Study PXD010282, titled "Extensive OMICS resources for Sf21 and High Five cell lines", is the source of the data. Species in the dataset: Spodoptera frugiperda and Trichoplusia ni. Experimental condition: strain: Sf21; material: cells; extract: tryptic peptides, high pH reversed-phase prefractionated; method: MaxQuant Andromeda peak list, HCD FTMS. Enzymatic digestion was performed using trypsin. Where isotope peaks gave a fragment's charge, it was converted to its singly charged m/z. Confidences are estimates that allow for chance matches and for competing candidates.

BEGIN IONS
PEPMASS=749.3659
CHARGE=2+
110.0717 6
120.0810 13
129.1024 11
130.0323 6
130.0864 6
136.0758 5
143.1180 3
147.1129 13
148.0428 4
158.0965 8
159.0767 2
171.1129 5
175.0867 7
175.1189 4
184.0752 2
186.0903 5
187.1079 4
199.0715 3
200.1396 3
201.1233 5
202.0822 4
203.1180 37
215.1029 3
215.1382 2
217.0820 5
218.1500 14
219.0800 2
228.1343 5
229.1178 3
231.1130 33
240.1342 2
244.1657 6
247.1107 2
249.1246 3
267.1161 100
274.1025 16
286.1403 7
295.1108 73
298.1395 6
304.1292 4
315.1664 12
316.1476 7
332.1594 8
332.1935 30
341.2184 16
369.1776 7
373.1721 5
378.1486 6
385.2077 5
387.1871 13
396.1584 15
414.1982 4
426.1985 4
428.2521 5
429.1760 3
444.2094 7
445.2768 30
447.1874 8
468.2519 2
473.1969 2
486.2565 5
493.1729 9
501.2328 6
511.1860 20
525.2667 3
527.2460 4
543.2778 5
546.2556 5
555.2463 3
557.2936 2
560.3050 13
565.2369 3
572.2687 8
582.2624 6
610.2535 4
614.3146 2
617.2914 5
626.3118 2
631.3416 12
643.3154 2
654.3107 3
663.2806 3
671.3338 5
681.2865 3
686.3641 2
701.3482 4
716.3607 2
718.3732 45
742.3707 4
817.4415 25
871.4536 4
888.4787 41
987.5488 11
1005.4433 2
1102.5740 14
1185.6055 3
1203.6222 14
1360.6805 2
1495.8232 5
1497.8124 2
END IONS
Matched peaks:
mz,ion
120.08,Imm-F
129.10,y1-H2O
130.09,y1-NH3
143.12,VA-CO internal
147.11,y1
159.08,SA internal
171.11,VA internal
187.11,VS internal
199.07,TD-H2O internal
200.14,y2-H2O
201.12,y2-NH3
215.10,DV internal
217.08,TD internal
218.15,y2
228.13,LN internal
229.12,DL internal
231.11,b2-CH4SO
249.12,FT internal
267.12,a2
274.10,SAD internal
286.14,DVA internal
295.11,b2
298.14,TDV-H2O internal
315.17,y3-NH3
316.15,TDV internal
332.16,b3-CH4SO
332.19,y3
373.17,VSAD internal
378.15,b3-H2O
385.21,DVAV internal
387.19,TDVA internal
396.16,b3
414.20,ADLN internal
428.25,y4-NH3
445.28,y4
447.19,b4-CH4SO
493.17,b4-H2O
511.19,b4
543.28,y5-NH3
546.26,b5-CH4SO
560.31,y5
582.26,a5
610.25,b5
614.31,y6-NH3
617.29,b6-CH4SO
631.34,y6
663.28,b6-H2O
681.29,b6
701.35,y7-NH3
716.36,b7-CH4SO
718.37,y7
817.44,y8
871.45,y9-NH3
888.48,y9
987.55,y10
1102.57,y11
1185.61,y12-H2O
1203.62,y12
Best hit: M[+15.9949]FTDVAVSADLNAK
Estimated probability: 99%
Formula: C64H104N16O23S; Share of listed intensity explained: 78%; Bonds covered: 12 of 13; Observed mass: 1496.717 Da; Stretches of unproven order: M1-F2